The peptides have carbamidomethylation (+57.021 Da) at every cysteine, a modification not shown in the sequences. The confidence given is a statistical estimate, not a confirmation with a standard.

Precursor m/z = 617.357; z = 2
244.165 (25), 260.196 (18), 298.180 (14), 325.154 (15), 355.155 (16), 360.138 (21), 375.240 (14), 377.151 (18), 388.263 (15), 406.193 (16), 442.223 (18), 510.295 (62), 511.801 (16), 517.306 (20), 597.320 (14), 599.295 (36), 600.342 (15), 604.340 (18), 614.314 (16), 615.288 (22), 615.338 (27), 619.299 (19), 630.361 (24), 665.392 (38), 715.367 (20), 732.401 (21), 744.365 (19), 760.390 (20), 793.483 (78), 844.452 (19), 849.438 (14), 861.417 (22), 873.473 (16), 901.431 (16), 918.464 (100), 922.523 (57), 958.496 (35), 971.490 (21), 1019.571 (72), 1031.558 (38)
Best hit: LTPEKYELLK
Probability: 99%
Modified residues: none
Theoretical neutral mass: 1232.7016 Da
Matched intensity: 35%
Bonds covered: 6 of 9
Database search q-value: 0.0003
Identified fragments:
m/z 260.196: y2
m/z 510.295: y8^2
m/z 665.392: y5
m/z 715.367: b6-17
m/z 732.401: b6
m/z 760.390: internal PEKYEL
m/z 793.483: y6
m/z 922.523: y7
m/z 1019.571: y8

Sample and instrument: This sample is of Arabidopsis thaliana origin. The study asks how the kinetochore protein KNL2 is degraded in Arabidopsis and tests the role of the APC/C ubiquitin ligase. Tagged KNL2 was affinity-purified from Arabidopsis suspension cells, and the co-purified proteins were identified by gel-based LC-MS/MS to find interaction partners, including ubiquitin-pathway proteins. Experimental condition: extract: IgG bead affinity purification, in-gel tryptic digest. Protein cleavage by trypsin. Measurements were performed with maXis as the instrument.